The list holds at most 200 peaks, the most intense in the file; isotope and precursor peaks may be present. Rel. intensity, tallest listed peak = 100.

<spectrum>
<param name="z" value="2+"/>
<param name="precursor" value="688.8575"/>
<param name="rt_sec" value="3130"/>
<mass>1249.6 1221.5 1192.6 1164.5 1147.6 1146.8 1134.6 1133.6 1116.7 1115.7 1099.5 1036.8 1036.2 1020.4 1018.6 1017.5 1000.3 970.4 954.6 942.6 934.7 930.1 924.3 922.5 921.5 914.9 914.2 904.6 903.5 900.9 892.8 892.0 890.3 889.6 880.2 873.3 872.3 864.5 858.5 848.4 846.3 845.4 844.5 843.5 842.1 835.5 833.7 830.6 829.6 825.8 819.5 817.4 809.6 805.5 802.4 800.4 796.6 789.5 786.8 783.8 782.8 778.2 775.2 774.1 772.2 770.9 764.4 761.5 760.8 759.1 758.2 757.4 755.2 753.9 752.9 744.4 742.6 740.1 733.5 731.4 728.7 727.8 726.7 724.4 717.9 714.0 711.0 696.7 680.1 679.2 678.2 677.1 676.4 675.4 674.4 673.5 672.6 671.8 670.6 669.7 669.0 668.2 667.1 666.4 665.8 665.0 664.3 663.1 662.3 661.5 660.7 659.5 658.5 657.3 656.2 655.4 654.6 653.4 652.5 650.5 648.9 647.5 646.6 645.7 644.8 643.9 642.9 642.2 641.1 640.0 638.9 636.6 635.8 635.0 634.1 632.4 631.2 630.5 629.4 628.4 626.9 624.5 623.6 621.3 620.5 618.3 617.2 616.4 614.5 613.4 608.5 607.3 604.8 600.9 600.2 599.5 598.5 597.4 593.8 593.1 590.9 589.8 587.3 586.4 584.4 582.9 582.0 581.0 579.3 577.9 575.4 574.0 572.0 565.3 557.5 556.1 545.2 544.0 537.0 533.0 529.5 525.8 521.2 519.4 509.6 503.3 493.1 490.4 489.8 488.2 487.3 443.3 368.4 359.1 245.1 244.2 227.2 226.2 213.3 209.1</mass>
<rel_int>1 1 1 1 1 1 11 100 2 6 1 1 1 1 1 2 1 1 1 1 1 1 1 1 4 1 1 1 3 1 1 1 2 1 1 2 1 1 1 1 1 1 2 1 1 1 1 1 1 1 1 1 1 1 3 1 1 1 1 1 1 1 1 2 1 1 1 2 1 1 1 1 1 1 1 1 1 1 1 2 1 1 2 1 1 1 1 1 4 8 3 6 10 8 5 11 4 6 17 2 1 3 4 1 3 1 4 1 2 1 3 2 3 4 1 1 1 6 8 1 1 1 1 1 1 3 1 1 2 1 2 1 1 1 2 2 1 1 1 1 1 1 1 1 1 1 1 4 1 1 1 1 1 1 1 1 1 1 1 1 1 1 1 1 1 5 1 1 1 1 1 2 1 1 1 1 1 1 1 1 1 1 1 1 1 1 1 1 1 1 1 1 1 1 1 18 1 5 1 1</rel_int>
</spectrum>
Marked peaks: 244.2 y2, 616.4 y5, 731.4 y6, 802.4 y7, 903.5 y8, 582.9 y10++, 632.4 y11++, 1133.6 b10, 226.2 y2-H2O, 1115.7 b10-H2O, 904.6 y8 M+1, 1116.7 b10-H2O M+1, 1134.6 b10 M+1
Candidates: {"LVFNTADEKDPK": "confident, 99%"}
Modifications: none | Formula: C61H97N15O21 | Monoisotopic mass: 1375.6983 Da | Backbone bonds with an ion: 7 of 11 | Protein: Nucleolar protein 9 (NOP9, P47077) | Stretches of unproven order: F3-N4, E8-D10, P11-K12

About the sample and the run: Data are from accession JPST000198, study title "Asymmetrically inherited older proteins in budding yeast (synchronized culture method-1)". Sample origin: Saccharomyces cerevisiae. Conditions of this sample: material: mother cells; treatment: alpha-factor synchronization; time: one cell cycle after G1 release; fraction: fraction 5. The peptides result from digestion with trypsin. The instrument was LTQ Orbitrap. Fragment m/z values are accurate only to about 0.5.